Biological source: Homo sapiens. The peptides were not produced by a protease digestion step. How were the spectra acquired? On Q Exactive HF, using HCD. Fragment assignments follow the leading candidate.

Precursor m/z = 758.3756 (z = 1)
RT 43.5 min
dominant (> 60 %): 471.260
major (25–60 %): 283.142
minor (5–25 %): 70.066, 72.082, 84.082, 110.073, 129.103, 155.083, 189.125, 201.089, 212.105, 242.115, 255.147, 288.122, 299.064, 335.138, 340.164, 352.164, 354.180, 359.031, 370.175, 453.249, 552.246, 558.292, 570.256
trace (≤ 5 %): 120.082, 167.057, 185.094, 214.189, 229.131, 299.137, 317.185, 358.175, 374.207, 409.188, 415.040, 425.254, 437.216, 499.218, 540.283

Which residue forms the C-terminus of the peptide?
Leucine or isoleucine, i.e. L/I.

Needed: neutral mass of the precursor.
Take the m/z, subtract 1.00728, multiply what remains by 1, and you get 757.368 Da.

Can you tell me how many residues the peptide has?
Number of residues: 9.

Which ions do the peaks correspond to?
189.125 y2+ +GL | 317.185 y4+ +GA | 374.207 y5+ +G | 471.260 y6+ +P | 558.292 y7+ +S | 201.089 b2+ +AE | 288.122 b3+ +S | 499.218 b6+ +PGG | 570.256 b7+ +A | 540.283 y7-H2O+ | 552.246 b7-H2O+ | 155.083 int PG | 185.094 int SP | 212.105 int PGG | 242.115 int SPG | 283.142 int PGGA | 299.137 int SPGG | 340.164 int PGGAG | 70.066 P immonium

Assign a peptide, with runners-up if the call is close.
AESPGGAGL
Match confidence: 99%
Next best: nothing close

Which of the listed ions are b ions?
b2, b3, b6 and b7.

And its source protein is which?
Putative transmembrane protein INAFM1 (INAFM1, C9JVW0), residues 11 to 19.

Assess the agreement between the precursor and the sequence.
The theoretical m/z is 758.3679, which gives an error of +10.1 ppm.

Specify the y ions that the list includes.
y2, y4, y5, y6 and y7.